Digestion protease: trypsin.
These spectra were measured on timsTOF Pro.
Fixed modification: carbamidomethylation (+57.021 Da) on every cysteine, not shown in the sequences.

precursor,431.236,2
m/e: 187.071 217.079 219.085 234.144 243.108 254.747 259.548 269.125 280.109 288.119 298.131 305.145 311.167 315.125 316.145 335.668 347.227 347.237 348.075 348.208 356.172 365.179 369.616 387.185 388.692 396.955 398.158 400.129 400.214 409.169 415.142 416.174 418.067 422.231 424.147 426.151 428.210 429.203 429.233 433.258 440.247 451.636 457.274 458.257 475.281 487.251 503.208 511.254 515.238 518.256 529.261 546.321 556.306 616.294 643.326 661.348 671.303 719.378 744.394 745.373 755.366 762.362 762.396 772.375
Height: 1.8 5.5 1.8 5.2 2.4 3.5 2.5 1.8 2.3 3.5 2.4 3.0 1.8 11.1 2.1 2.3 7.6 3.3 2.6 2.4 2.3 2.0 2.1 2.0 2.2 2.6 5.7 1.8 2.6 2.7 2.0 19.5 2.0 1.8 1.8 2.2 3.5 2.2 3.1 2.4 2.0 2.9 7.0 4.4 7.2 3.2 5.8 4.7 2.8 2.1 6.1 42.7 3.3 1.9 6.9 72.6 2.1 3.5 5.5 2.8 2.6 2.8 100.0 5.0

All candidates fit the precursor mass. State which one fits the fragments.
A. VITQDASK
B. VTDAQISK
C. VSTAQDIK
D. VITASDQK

Answer: B
b and y ions matched: 2 for A, 9 for B, 2 for C and 1 for D.

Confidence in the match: 99%
What each peak is:
- internal DA, 187.071
- internal TD, 217.079
- y2, 234.144
- internal TDA, 288.119
- internal DAQ, 315.125
- b3, 316.145
- y3, 347.227
- b4, 387.185
- internal AQIS, 400.214
- internal TDAQ, 416.174
- precursor-H2O(2+), 422.231
- internal DAQI, 428.210
- y4-H2O, 457.274
- y4-NH3, 458.257
- y4, 475.281
- a5, 487.251
- b5, 515.238
- y5, 546.321
- y6, 661.348
- y7-NH3, 745.373
- y7, 762.396